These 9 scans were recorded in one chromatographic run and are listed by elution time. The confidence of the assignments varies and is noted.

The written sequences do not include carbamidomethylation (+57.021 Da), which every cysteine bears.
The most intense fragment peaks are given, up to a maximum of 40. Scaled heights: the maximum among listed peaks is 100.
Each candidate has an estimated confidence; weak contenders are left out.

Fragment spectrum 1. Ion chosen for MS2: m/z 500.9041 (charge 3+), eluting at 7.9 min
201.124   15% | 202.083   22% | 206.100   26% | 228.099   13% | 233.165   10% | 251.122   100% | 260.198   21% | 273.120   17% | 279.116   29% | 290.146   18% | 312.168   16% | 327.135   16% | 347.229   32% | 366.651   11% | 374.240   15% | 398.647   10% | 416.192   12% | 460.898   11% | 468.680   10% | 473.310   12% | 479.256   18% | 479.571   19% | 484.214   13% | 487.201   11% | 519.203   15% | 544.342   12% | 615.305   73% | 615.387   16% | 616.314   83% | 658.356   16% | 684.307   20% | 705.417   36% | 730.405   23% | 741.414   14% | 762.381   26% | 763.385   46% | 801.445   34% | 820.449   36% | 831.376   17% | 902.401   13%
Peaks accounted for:
ion	m/z
y2 +LK	260.198
y3 +S	347.229
y7	705.417
y8 +D	820.449
y9(2+) +H	479.256
b7(2+)	398.647
b9-18(2+)	468.680
b10-18(2+)	519.203
parent-64(3+)	479.571
Candidate: GHM[+15.9949]AMHDGTTVSLK (prob. 0.65); alternatively GHMAM[+15.9949]HDGTTVSLK (prob. 0.25)

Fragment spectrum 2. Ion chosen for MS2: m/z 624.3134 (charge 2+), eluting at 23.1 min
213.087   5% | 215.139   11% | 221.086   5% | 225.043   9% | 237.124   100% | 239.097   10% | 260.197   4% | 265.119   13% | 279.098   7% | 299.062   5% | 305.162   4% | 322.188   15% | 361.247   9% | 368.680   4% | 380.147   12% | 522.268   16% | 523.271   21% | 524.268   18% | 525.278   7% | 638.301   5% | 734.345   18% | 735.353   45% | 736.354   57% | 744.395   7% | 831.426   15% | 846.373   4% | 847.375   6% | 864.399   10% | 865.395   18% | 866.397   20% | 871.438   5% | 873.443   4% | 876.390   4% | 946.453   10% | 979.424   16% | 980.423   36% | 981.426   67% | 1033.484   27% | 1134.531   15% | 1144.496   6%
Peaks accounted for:
ion	m/z
y2 +LK	260.197
y3 +T	361.247
y6 +GYY	744.395
y7 +S	831.426
y8 +D	946.453
y9 +S	1033.484
y10 +T	1134.531
b2 +IT	215.139
Candidate: ITSDSGYYTLK (prob. 0.90)
Molecular formula: C56H86N12O20
Intensity explained: 14%
Backbone bonds with an ion: 7 of 10

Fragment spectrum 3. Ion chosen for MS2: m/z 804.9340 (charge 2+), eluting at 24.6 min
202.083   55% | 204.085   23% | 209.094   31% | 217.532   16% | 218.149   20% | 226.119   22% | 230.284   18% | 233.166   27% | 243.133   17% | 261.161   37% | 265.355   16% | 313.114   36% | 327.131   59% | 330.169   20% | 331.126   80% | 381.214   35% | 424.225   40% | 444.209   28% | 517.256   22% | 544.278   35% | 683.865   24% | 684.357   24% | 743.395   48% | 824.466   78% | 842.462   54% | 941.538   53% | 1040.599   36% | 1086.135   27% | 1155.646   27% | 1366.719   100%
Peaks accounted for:
ion	m/z
y7	743.395
y8 +V	842.462
y9 +V	941.538
y10 +V	1040.599
y13 +PND	1366.719
y13(2+)	683.865
b2-17	226.119
PND internal	327.131
Candidate: NKPNDVVVGAVGHFR (prob. 0.90)
Molecular formula: C71H113N23O20
Intensity explained: 36%
Backbone bonds with an ion: 5 of 14

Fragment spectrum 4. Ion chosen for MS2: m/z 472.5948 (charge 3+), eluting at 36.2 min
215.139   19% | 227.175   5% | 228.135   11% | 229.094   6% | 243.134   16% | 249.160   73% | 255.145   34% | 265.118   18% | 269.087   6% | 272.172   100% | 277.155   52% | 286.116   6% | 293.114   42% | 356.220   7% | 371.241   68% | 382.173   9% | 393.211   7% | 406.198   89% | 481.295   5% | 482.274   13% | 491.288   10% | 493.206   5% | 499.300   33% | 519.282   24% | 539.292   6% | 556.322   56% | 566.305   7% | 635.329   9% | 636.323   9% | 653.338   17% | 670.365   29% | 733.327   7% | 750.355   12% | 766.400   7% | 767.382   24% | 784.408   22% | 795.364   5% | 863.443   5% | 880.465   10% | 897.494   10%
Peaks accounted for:
ion	m/z
y2 +PR	272.172
y3 +V	371.241
y4 +Q	499.300
y5 +G	556.322
y6 +N	670.365
y7 +N	784.408
y8 +L	897.494
b2 +IY	277.155
b3 +E	406.198
b4 +L	519.282
y2-17	255.145
y4-17	482.274
y5-17	539.292
y6-17	653.338
y7-17	767.382
y8-17	880.465
a2	249.160
a4	491.288
EL-28 internal	215.139
LL internal	227.175
LN internal	228.135
NN internal	229.094
EL internal	243.134
YE-28 internal	265.118
NNG internal	286.116
YE internal	293.114
ELL internal	356.220
Candidate: IYELLNNGQVPR (prob. 0.99)
Molecular formula: C63H102N18O19
Intensity explained: 89%
Backbone bonds with an ion: 9 of 11

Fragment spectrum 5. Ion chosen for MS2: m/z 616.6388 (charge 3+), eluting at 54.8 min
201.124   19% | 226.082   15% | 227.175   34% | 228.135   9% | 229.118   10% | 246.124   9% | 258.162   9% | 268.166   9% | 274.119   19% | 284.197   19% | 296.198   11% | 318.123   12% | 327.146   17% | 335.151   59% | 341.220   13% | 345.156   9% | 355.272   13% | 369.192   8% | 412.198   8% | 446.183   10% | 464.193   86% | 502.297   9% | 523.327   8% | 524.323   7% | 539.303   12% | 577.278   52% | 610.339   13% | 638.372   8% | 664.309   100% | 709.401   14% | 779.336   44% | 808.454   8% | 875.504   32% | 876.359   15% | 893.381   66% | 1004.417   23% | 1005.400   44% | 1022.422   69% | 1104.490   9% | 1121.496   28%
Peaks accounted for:
ion	m/z
y2 +CR	335.151
y3 +E	464.193
y4 +I	577.278
y5 +S	664.309
y6 +D	779.336
y7 +N	893.381
y8 +E	1022.422
y9 +V	1121.496
b2 +LL	227.175
b3 +G	284.197
y2-17	318.123
y3-18	446.183
y7-17	876.359
y8-18	1004.417
y8-17	1005.400
b6-18	523.327
b7-18	709.401
SI internal	201.124
GVA internal	228.135
VE internal	229.118
SW-28 internal	246.124
SW internal	274.119
ASW-18 internal	327.146
LGVA internal	341.220
ASW internal	345.156
Candidate: LLGVASWVENDSIECR (prob. 0.99)
Molecular formula: C79H126N22O27S
Intensity explained: 82%
Backbone bonds with an ion: 10 of 15

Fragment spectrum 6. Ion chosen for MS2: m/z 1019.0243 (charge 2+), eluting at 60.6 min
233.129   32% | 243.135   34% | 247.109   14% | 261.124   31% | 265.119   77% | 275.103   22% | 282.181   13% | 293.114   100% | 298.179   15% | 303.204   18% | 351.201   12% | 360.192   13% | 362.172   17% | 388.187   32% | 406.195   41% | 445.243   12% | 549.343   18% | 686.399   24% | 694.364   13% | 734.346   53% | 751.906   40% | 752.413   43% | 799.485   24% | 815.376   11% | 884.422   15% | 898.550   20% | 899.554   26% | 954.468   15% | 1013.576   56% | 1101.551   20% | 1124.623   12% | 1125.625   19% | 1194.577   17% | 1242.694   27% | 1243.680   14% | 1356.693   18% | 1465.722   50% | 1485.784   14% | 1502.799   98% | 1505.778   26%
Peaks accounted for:
ion	m/z
y3 +GVK	303.204
y5 +FV	549.343
y6 +H	686.399
y7 +L	799.485
y8 +V	898.550
y9 +D	1013.576
y11 +TQ	1242.694
y13 +PY	1502.799
y13(2+)	751.906
b2 +EY	293.114
b3 +L	406.195
y10-17	1124.623
y12-18(2+)	694.364
y13-17	1485.784
b2-18	275.103
b3-18	388.187
a2	265.119
PY-28 internal	233.129
LE internal	243.135
PY internal	261.124
PYT internal	362.172
y13(2+) M+1	752.413
Candidate: EYLEPYTQDVLHFVGVK (prob. 0.99)
Molecular formula: C96H141N21O28
Intensity explained: 69%
Backbone bonds with an ion: 10 of 16

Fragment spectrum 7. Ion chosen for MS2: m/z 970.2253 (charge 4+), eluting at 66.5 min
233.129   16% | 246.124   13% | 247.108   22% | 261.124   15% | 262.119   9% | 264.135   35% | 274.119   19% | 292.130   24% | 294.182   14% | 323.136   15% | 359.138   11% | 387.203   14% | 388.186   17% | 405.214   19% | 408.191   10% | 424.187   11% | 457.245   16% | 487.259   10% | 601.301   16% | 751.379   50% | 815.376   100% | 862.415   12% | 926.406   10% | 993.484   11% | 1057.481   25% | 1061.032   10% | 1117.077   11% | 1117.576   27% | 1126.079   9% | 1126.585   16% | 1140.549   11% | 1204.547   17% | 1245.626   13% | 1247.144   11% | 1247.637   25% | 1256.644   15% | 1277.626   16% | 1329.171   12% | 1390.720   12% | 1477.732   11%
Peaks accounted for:
ion	m/z
y2 +FK	294.182
y3 +Y	457.245
y6 +PNM[+15.9949]	815.376
y6(2+)	408.191
y8 +NQ	1057.481
y9 +F	1204.547
b2 +QY	292.130
b3 +I	405.214
b19(2+)	1126.079
y6-64	751.379
y7-17	926.406
y8-64	993.484
y9-64	1140.549
b2-18	274.119
b3-18	387.203
b3-17	388.186
b4-17	487.259
b5-18	601.301
b18-17(2+)	1061.032
b19-18(2+)	1117.077
b19-17(2+)	1117.576
b21-18(2+)	1247.144
b21-17(2+)	1247.637
b22-17(2+)	1329.171
a2	264.135
YP-28 internal	233.129
YP internal	261.124
FN internal	262.119
PNM[+15.9949] internal	359.138
PYY internal	424.187
b19(2+) M+1	1126.585
Candidate: QYIVDNKPFGYPFDRPVTLPYYFNQPNM[+15.9949]YFK (prob. 0.90)
Molecular formula: C187H257N41O48S
Intensity explained: 82%
Backbone bonds with an ion: 8 of 30

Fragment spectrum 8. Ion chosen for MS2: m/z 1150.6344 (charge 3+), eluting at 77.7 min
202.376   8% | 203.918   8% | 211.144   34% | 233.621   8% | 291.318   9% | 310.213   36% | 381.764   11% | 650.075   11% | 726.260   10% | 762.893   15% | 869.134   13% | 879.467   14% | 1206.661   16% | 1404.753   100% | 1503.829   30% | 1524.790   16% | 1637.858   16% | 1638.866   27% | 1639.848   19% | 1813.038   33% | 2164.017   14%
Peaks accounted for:
ion	m/z
y7	879.467
y12	1404.753
y13 +V	1503.829
y16 +PLV	1813.038
b12	1206.661
b15 +FNG	1524.790
b15(2+)	762.893
b16 +I	1637.858
IP internal	211.144
PLV internal	310.213
b16 M+1	1638.866
Candidate: VLGNSLVHESVAFNGIPLVVPSVLEQYQTALR (prob. 0.60); alternatively anything else (prob. 0.40)

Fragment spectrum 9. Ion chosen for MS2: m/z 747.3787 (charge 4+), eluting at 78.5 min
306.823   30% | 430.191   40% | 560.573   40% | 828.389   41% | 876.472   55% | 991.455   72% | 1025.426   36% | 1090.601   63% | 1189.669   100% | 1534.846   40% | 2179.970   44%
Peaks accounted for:
ion	m/z
y7	876.472
y9 +TL	1090.601
y10 +V	1189.669
b7	828.389
b8 +Y	991.455
DVTN internal	430.191
Candidate: LVTHFDDYFMDVTNVVTLTEEELKK (prob. 0.60); alternatively anything else (prob. 0.40)

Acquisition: Sample origin: Galleria mellonella. The study asks whether wax worm (Galleria mellonella larva) saliva and its enzymes oxidize and depolymerize polyethylene. Saliva proteins were profiled by shotgun proteomics, and fractions from size exclusion and ion exchange chromatography were analysed to narrow down candidate oxidases. Sample details: material: saliva; time: larva; medium: beeswax. Proteins were proteolysed with trypsin. The peptides were measured on Q Exactive HF.